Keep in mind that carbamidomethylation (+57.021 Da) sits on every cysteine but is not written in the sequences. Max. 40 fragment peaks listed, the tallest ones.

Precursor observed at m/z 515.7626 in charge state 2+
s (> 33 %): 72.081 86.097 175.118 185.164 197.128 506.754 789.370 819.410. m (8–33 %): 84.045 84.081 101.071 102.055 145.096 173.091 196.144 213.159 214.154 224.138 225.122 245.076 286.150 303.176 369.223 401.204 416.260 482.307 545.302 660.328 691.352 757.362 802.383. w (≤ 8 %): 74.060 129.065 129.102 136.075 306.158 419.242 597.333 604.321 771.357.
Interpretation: QLEDEIQR (0.99)
Mods: none
Chemical formula: C42H71N13O17
Error: +1.5 ppm
Intensity explained: 53%
Protein: Periplakin (PPL, A0A671V0I1)
Position in protein: 899-906
Organism: Sparus aurata
Observed mass: 1029.511 Da
Order not fixed by the main ion series: Q1-L2
Interpreted peaks: 84.045 immonium E-H2O; 86.097 immonium L/I; 101.071 a1; 102.055 immonium E; 175.118 y1; 214.154 a2; 224.138 b2-H2O; 225.122 b2-NH3; 245.076 internal ED; 286.150 y2-NH3; 303.176 y2; 416.260 y3; 506.754 parent-H2O++; 545.302 y4; 660.328 y5; 771.357 y6-H2O; 789.370 y6
Probably co-isolated: IVQSNAIMR/2 at m/z 516.29, with 213.159 b2; 306.158 y2; 419.242 y3; 604.321 y5; 691.352 y6; 819.410 y7

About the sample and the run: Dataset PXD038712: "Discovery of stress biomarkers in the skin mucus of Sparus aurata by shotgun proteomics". Species: Sparus aurata. Recorded for this sample: material: skin mucus; treatment: hypoxia. The protein sample was treated with trypsin for digestion. Note that the instrument was Q Exactive.